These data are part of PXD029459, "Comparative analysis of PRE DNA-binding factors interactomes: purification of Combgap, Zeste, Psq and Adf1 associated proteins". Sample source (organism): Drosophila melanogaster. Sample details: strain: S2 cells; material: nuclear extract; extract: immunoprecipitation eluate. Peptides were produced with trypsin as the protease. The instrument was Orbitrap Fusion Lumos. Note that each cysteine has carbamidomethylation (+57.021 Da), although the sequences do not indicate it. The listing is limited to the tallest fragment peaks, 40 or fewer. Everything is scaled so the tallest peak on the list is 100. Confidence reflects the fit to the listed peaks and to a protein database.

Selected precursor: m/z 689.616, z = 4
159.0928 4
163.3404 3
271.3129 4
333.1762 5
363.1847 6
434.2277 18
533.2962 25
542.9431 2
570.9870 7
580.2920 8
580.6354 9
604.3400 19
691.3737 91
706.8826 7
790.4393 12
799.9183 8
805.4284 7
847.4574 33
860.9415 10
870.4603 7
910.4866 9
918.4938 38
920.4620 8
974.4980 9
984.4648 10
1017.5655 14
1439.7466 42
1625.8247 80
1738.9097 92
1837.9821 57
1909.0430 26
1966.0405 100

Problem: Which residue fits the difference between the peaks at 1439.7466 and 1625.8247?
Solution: The spacing of 186.0781 matches tryptophan (W), whose residue mass is 186.0793.

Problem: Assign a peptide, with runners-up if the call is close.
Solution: EILHLEDITTHHWLVAGVSAVTGEK
P(correct): 0.99
Not ruled out: none

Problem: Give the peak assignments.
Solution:
- 1966.0405: b17
- 1738.9097: b14
- 691.3737: y7
- 1625.8247: b13
- 1837.9821: b15
- 1439.7466: b12
- 918.4938: y10
- 847.4574: y9
- 1909.0430: b16
- 533.2962: y5
- 604.3400: y6
- 434.2277: y4
- 1017.5655: y11
- 790.4393: y8
- 860.9415: b14-18^2
- 910.4866: b15-18^2
- 974.4980: b17-18^2
- 870.4603: b24^3
- 333.1762: y3
- 159.0928: imm W